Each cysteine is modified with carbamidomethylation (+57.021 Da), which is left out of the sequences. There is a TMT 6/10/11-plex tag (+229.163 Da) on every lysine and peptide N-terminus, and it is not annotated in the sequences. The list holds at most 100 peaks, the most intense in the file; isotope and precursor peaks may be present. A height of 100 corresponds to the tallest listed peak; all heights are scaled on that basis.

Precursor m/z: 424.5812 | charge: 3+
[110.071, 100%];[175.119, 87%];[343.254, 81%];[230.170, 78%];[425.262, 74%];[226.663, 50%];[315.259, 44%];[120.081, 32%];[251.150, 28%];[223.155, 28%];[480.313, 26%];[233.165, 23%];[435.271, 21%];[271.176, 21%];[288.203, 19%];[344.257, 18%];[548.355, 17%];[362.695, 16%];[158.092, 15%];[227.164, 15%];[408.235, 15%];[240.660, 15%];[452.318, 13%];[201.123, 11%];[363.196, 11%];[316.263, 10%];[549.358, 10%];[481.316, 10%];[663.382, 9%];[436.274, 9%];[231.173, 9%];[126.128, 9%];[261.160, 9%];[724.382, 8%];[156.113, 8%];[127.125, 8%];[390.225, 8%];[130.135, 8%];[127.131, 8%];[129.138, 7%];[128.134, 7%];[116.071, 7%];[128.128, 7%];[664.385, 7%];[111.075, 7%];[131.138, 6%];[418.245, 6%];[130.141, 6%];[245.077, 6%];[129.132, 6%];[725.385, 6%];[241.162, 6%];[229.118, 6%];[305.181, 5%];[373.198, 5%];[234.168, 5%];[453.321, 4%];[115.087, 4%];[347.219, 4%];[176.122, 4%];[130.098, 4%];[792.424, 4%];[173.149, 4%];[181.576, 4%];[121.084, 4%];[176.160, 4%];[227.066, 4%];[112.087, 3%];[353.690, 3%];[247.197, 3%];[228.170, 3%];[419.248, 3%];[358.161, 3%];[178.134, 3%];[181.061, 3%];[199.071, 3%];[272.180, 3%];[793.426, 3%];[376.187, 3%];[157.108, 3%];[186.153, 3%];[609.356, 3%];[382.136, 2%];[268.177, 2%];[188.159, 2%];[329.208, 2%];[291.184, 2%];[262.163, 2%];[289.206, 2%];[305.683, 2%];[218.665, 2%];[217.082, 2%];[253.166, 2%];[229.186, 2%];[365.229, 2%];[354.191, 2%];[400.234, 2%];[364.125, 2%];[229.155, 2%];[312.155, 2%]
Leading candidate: LHEDIFLR
ID confidence: confident
Runners-up: n/a
PTMs: only the fixed ones; Calculated mass: 1270.7237 Da; Intensity explained: 75%; Bond coverage: 7 of 7; Protein: Aminoacylase-1 (Acy1, Q99JW2); Position in protein: 379-386; Precursor neutral mass: 1270.722 Da; Stretches of unproven order: none
Peak assignments: y_1 175.119, y_2 288.203, y_3 435.271, y_4 548.355, y_5 663.382, y_6 792.424, b_1 343.254, b_2 480.313, b_2^2 240.660, b_3 609.356, b_3^2 305.181, b_4 724.382, b_4^2 362.695, y_1-H2O 157.108, y_1-NH3 158.092, y_2-NH3 271.176, y_3-NH3 418.245, b_4-H2O^2 353.690, a_1 315.259, a_2 452.318, int DI-CO 201.123, int ED-CO 217.082, int ED-H2O 227.066, int DI 229.118, int IF-CO 233.165, int ED 245.077, int IF 261.160, int EDI 358.161, int HED-H2O 364.125, int DIF 376.187, int HED 382.136, H immonium 110.071, R-NH3 immonium 112.087, F immonium 120.081, intact tag 230.170, reporter ion 126.128, reporter ion 127.125, reporter ion 127.131, reporter ion 128.128, reporter ion 128.134, reporter ion 129.132, reporter ion 129.138, reporter ion 130.135, reporter ion 130.141, reporter ion 131.138, H immonium 13C 111.075, F immonium 13C 121.084, y_1 13C 176.122, intact tag 13C 231.173, int IF-CO 13C 234.168, b_2^2 13C 241.162, int IF 13C 262.163, y_2-NH3 13C 272.180, y_2 13C 289.206, b_3^2 13C 305.683, a_1 13C 316.263, b_1 13C 344.257, b_4-H2O^2 13C 354.191, b_4^2 13C 363.196, y_3-NH3 13C 419.248, y_3 13C 436.274, a_2 13C 453.321, b_2 13C 481.316, y_4 13C 549.358, y_5 13C 664.385, b_4 13C 725.385, y_6 13C 793.426

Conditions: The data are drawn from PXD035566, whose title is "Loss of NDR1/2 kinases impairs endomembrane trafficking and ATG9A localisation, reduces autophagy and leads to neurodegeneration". Derived from Mus musculus. Protein digestion was performed with trypsin. Spectra from Orbitrap Eclipse, fragmentation method HCD.